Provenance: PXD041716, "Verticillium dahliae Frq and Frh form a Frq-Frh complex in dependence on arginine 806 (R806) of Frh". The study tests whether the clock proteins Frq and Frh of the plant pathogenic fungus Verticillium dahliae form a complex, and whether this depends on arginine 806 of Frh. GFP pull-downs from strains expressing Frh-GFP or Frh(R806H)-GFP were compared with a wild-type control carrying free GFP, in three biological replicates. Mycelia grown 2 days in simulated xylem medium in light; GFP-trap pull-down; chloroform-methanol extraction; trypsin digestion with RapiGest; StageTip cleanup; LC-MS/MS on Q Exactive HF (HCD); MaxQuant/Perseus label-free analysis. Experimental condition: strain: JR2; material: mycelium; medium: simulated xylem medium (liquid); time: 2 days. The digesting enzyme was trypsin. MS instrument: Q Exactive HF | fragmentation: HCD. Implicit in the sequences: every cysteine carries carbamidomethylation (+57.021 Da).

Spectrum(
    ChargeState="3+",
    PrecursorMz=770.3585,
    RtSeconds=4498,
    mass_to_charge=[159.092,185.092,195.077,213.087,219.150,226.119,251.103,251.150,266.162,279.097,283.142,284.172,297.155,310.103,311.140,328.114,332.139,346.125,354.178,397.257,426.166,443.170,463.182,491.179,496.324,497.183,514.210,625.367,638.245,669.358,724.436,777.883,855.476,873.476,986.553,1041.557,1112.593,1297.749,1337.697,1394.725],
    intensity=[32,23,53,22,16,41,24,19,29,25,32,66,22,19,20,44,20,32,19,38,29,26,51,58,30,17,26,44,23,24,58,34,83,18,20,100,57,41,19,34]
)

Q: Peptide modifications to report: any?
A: Modifications to report: none.

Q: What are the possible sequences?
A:
* ETDYFVCGPQAWMVEVLHK - almost certain, 99%

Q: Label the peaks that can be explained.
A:
159.092 → imm(W)
213.087 → b2-H2O
226.119 → internal-PQ
251.103 → internal-DY-CO
251.150 → internal-LH
266.162 → y2-H2O
279.097 → internal-DY
283.142 → internal-GPQ
284.172 → y2
297.155 → internal-PQA
311.140 → internal-YF
328.114 → b3-H2O
346.125 → b3
354.178 → internal-GPQA
397.257 → y3
426.166 → internal-DYF
443.170 → internal-CGPQ
491.179 → b4-H2O
496.324 → y4
625.367 → y5
638.245 → b5-H2O
669.358 → y11(2+)
724.436 → y6
777.883 → y13(2+)
855.476 → y7
1041.557 → y8
1112.593 → y9
1337.697 → y11
1394.725 → y12